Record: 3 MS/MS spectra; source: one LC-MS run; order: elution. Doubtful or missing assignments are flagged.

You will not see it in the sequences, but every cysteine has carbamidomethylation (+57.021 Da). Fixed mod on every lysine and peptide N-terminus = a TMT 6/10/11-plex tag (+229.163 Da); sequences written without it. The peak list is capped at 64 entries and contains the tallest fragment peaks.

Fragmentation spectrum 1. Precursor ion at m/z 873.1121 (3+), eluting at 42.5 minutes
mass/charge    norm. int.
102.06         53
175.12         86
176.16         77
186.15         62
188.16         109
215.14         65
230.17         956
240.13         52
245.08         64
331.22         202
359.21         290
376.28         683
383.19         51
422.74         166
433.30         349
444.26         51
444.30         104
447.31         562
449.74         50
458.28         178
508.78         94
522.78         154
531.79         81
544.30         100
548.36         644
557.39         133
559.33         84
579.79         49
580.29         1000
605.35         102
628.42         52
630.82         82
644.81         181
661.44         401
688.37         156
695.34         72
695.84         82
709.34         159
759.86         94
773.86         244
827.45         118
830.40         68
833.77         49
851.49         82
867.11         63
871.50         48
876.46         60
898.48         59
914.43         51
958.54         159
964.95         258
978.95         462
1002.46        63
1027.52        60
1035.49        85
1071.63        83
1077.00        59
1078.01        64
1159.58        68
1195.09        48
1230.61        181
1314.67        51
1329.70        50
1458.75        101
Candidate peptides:
1. EVTERAEDEEEIN[-17.0265]AELTAK: 75%
2. something else: 25%
Marked peaks: b8++ (580.29) | tag ion (230.17) | y1 (376.28) | y3 (548.36) | y2 (447.31) | b15++ (978.95) | y4 (661.44) | b1 (359.21) | b11++ (773.86) | a1 (331.22) | b9++ (644.81) | b2 (458.28) | b5++ (422.74) | b10++ (709.34) | y7 (958.54) | b4 (688.37) | b7++ (522.78) | b5-NH3 (827.45) | y11 (1458.75) | b16++ (1035.49) | b3 (559.33) | y8 (1071.63) | b8 (1159.58) | b12++ (830.40) | int. LT (215.14) | int. ED (245.08) | p-H2O+++ (867.11) | b7-NH3 (1027.52) | b17-H2O++ (1077.00) | b6-NH3 (898.48) | imm(E) (102.06) | b14++ (914.43) | b6-NH3++ (449.74) | y10 (1329.70)

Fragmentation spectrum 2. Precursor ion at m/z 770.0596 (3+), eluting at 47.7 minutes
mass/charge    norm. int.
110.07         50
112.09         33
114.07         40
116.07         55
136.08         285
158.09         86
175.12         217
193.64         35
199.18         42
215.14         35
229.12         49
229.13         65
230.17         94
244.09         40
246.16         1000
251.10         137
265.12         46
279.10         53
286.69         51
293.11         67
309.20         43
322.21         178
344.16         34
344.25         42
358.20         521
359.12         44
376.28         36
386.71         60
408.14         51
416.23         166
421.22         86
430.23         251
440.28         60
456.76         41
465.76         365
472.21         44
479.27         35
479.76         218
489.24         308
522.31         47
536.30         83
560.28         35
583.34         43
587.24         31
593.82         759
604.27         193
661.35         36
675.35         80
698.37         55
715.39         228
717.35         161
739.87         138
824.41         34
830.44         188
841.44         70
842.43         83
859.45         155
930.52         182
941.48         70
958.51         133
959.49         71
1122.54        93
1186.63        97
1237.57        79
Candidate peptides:
1. RAE[+14.0157]DGSVIDYELIDQDAR: 85%
2. something else: 15%
Modifications: methylation on E3; Cleavages seen: 14 of 17; Protein match: Annexin A2 (Anxa2, P07356)
Marked peaks: y2 (246.16) | b9++ (593.82) | b4++ (358.20) | y4 (489.24) | imm(Y) (136.08) | b6++ (430.23) | b4 (715.39) | b7++ (479.76) | y1 (175.12) | y5 (604.27) | y7 (830.44) | a7 (930.52) | y6 (717.35) | b6 (859.45) | b11++ (739.87) | int. DY-CO (251.10) | b7 (958.51) | b9 (1186.63) | tag ion (230.17) | y9 (1122.54) | y1-NH3 (158.09) | b6-H2O++ (421.22) | b6-NH3 (842.43) | b8++ (536.30) | b10++ (675.35) | y10 (1237.57) | b6-H2O (841.44) | int. YE (293.11) | y2-NH3 (229.13) | b5++ (386.71) | b2-NH3 (440.28) | b4-NH3 (698.37) | int. DY (279.10) | int. DYE (408.14) | int. ID (229.12) | int. YE-CO (265.12) | int. DQD (359.12) | y4-NH3 (472.21) | b3-NH3 (583.34) | int. DQ (244.09) | b1++ (193.64) | y3-NH3 (344.16) | imm(R-NH3) (112.09) | y5-NH3 (587.24)

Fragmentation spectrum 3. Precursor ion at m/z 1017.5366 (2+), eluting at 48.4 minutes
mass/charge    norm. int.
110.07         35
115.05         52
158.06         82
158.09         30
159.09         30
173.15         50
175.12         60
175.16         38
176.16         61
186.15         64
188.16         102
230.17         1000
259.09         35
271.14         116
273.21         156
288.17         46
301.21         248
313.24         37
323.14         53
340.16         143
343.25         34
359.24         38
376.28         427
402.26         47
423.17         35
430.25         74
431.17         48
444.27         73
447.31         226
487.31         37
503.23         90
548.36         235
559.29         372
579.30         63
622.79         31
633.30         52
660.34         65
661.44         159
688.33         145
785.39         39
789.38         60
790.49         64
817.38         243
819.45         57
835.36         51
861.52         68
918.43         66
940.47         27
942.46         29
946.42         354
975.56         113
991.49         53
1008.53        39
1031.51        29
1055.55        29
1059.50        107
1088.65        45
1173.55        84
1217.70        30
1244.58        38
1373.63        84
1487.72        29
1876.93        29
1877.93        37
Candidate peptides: unidentified

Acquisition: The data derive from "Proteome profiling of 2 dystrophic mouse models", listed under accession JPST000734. The sample was prepared from Mus musculus. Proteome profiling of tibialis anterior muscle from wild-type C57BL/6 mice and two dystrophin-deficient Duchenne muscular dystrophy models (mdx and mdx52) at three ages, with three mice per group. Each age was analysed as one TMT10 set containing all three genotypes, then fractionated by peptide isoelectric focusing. Conditions of this sample: strain: C57BL/6 background; material: tibialis anterior muscle; health: mixed: healthy and Duchenne muscular dystrophy models; time: 16 weeks of age; multiplexed genotypes: wild type, mdx, mdx52 (3 mice each); fraction: IEF fraction 16. The proteins underwent trypsin digestion. Precursors were fragmented using HCD; instrument: Q Exactive.